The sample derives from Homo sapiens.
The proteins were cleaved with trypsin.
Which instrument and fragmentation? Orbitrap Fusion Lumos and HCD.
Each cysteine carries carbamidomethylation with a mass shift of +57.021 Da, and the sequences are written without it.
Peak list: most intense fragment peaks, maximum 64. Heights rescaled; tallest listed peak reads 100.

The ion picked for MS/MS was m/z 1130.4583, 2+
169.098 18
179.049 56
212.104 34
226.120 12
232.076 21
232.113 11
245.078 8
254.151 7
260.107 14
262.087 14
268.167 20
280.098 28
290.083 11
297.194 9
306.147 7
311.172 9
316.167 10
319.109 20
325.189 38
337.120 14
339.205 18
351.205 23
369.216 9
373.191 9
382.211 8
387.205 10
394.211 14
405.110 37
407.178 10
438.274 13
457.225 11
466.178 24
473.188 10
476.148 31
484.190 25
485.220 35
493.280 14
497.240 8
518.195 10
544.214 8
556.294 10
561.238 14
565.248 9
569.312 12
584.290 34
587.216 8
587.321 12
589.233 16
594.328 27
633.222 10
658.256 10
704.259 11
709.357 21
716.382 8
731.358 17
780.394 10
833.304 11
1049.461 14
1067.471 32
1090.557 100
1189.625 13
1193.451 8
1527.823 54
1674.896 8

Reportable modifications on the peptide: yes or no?
Negative.

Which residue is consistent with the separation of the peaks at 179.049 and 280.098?
The gap equals 101.049 and corresponds to threonine (T), which has a residue mass of 101.048.

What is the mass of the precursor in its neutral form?
Neutral mass: 2258.902 Da; formula: (m/z − 1.00728) × 2.

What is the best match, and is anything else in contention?
#1 ACEDIDECSLPNICVFGTC [0.99]

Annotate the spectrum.
ion	m/z
y1	179.049
b2	232.076
y2-H2O	262.087
y2	280.098
internal FGT	306.147
y3-H2O	319.109
internal LPN	325.189
y3	337.120
internal ICV	373.191
internal CED	405.110
internal CVF	407.178
internal LPNI	438.274
y4-H2O	466.178
internal EDID	473.188
b4	476.148
y4	484.190
internal PNIC	485.220
internal CEDI	518.195
a5	561.238
y5-H2O	565.248
internal PNICV	584.290
b5	589.233
b6	704.259
internal PNICVF	731.358
b7	833.304
y9-H2O	1049.461
y9	1067.471
b10	1193.451